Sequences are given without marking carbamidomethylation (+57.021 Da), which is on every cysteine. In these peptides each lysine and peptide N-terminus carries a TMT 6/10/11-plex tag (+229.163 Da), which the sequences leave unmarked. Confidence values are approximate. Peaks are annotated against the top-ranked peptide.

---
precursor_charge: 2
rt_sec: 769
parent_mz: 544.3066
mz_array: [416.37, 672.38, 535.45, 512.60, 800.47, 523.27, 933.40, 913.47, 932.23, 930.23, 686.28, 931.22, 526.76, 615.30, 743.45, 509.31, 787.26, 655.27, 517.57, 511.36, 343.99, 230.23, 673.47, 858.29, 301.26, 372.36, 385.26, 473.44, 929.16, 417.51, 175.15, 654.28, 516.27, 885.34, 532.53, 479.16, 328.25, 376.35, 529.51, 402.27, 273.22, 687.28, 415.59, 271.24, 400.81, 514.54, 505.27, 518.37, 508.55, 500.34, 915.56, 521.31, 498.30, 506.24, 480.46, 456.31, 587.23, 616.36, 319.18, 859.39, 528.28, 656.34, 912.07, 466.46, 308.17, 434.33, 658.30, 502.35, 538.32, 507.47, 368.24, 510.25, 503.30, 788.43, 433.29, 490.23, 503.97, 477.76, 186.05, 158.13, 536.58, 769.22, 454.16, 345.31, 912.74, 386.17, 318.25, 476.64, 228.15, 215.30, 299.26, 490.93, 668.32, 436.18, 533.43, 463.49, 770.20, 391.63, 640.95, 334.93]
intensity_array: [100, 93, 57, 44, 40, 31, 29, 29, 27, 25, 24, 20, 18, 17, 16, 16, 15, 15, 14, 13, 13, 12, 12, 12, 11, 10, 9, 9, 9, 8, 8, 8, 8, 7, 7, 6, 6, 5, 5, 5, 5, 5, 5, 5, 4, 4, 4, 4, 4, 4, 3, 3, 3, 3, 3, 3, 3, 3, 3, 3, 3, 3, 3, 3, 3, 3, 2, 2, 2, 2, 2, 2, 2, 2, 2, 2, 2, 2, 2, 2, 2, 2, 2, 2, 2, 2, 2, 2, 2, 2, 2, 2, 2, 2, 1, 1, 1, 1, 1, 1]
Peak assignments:
| m/z | ion |
|---|---|
| 416.37 | b2 |
| 672.38 | y7 |
| 535.45 | precursor-18^2 |
| 800.47 | b7 |
| 913.47 | b8 |
| 686.28 | b5 |
| 615.30 | b4 |
| 743.45 | b6 |
| 787.26 | y8 |
| 655.27 | y7-17 |
| 673.47 | y7 13C |
| 301.26 | b1 |
| 385.26 | y4-17 or y8-18^2 |
| 473.44 | y5 |
| 417.51 | b2 13C |
| 175.15 | y1 |
| 516.27 | a3 |
| 402.27 | y4 |
| 273.22 | a1 |
| 687.28 | b5 13C |
| 271.24 | y2-17 |
| 456.31 | y5-17 |
| 616.36 | b4 13C |
| 656.34 | y7-17 13C |
| 788.43 | y8 13C |
Putative peptide: ADQAAGGLR 99%
Mass error: +0.2 ppm | Bonds covered: 7 of 8 | Protein match: Collagen alpha-1(II) chain (COL2A1, P02458) | Precursor neutral mass: 1086.599 Da | Residues the ladder does not order: Q3-A4

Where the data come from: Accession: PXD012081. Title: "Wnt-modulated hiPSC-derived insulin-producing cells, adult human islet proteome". Origin (species): Homo sapiens. Sample conditions: run type: fraction series; material: hiPSC-derived pancreatic endocrine cells and adult pancreatic islets (mixed in TMT pool); extract: basic pH reversed-phase peptide fraction. Enzyme: trypsin. The instrument was Orbitrap Fusion, and the fragmentation method was CID. Fragment tolerance: 0.5 m/z.